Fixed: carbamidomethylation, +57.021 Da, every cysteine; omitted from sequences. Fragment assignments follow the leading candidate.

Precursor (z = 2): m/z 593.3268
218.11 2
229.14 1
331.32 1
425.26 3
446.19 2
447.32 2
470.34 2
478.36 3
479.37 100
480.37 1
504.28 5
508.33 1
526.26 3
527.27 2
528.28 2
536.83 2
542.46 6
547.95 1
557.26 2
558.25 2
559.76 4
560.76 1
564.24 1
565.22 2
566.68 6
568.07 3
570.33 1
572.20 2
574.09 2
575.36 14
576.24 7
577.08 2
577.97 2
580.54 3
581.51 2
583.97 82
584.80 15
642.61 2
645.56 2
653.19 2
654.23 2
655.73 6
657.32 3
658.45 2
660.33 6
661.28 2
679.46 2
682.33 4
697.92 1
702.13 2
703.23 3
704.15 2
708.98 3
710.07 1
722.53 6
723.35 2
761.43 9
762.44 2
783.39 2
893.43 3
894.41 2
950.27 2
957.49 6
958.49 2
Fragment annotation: b4 at 425.26, y9++ at 479.37, y4 at 504.28, b5 at 526.26, y10++ at 536.83, b6-H2O at 565.22, p-H2O++ at 583.97, y6 at 660.33, y6 isotope at 661.28, b7 at 682.33, y7 at 761.43, y7 isotope at 762.44, y9 at 957.49, y9 isotope at 958.49
Proposed peptide: LDPVTGVTVER
Confidence: 0.99
Mods: none
Calculated mass: 1184.6401 Da
Mass error: -0.9 ppm
Matched intensity: 61%
Backbone bonds with an ion: 5 of 10
Order not shown by the fragments: P3-V4, G6-V7, T8-R11

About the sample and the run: Taxon: Magallana gigas. Sample conditions: material: gill mitochondria; extract: phosphoprotein-enriched mitochondrial proteins. The peptides result from digestion with trypsin. Fragment tolerance: 0.5 m/z.